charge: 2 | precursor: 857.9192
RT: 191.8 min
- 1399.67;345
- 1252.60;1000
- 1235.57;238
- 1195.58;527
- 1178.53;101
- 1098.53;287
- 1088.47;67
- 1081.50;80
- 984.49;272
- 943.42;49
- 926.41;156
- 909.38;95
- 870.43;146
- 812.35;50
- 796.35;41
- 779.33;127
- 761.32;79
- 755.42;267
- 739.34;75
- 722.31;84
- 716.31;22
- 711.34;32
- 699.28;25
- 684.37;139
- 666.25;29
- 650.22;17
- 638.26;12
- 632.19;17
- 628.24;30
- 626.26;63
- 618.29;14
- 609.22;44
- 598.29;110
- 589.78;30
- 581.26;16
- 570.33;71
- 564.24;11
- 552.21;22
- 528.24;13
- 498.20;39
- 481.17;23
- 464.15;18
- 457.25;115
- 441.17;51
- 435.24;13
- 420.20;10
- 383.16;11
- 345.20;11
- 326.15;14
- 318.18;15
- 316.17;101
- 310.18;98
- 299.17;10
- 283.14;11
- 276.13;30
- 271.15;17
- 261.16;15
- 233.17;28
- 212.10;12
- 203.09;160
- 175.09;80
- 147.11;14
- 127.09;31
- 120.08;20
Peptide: AMLFGPNNDANLFYK (0.99)
Explained intensity: 75%
Protein match: ADP/ATP translocase (BN1205_001930, B9PRA8)
Position in protein: 216-230
Taxon: Toxoplasma gondii
Measured neutral mass: 1713.824 Da
Labelled peaks: 147.11 is y(1) | 310.18 is y(2) | 457.25 is y(3) | 570.33 is y(4) | 684.37 is y(5) | 755.42 is y(6) | 870.43 is y(7) | 984.49 is y(8) | 1098.53 is y(9) | 1195.58 is y(10) | 598.29 is y(10)++ | 1252.60 is y(11) | 1399.67 is y(12) | 203.09 is b(2) | 316.17 is b(3) | 1081.50 is y(9)-NH3 | 589.78 is y(10)-NH3++ | 1235.57 is y(11)-NH3 | 618.29 is y(11)-NH3++ | 175.09 is a(2) | 212.10 is internal PN | 233.17 is internal LF-CO | 261.16 is internal LF | 299.17 is internal ANL | 318.18 is internal LFG | 326.15 is internal PNN | 441.17 is internal PNND | 626.26 is internal PNNDAN | 120.08 is imm(F)

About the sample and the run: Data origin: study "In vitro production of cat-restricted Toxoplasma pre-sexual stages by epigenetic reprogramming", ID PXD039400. Organisms in this study: Homo sapiens and Toxoplasma gondii RH. Conditions of this sample: strain: RH AP2XII-1 mAID / AP2XI-2 mAID; material: infected human foreskin fibroblast cells; genotype: AP2XII-1 and AP2XI-2 conditional double knockdown (auxin-inducible degron); treatment: indole-3-acetic acid (AP2 depletion); time: 48 h; medium: DMEM with 10% fetal bovine serum. The digestion used trypsin. Data acquired on Q Exactive HF.